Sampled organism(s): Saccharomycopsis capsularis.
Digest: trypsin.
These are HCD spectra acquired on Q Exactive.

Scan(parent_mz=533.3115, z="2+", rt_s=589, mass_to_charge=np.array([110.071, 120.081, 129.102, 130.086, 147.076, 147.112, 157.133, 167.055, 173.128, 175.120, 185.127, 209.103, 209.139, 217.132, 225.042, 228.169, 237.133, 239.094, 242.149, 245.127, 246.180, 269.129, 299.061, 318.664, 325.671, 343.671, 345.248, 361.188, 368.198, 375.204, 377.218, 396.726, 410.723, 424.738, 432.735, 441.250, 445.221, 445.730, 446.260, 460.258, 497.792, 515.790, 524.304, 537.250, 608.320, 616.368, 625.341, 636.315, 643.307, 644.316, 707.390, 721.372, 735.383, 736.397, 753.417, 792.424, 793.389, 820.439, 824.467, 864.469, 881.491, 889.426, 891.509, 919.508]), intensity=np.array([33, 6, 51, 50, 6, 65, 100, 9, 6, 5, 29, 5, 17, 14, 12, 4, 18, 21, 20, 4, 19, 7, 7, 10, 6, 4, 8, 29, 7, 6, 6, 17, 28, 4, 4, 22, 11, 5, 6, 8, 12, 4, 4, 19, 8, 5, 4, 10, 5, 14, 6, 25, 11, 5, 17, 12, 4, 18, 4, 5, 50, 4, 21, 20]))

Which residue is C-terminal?
K (lysine).

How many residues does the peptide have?
The peptide has 10 residues.

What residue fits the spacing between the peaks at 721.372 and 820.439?
Between the peaks lies a gap of 99.067, matching valine (V), for which the residue mass is 99.068.

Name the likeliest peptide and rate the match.
AIGAHRDVVK (prob. 0.99)

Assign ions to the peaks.
110.07: immonium H
129.10: y1-H2O
130.09: y1-NH3
147.11: y1
157.13: a2
185.13: b2
209.10: int AH
228.17: y2-H2O
242.15: b3
246.18: y2
345.25: y3
361.19: b7^2
377.22: y6^2
410.72: b8^2
432.74: y8-NH3^2
441.25: y8^2
460.26: b9^2
497.79: y9^2
524.30: precursor-H2O^2
616.37: y5
721.37: b7
820.44: b8
824.47: y7
864.47: y8-NH3
881.49: y8
891.51: a9
919.51: b9

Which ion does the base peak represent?
For m/z 157.133, the assignment is a2: the first 2 residues (AI), charge 1+, minus CO.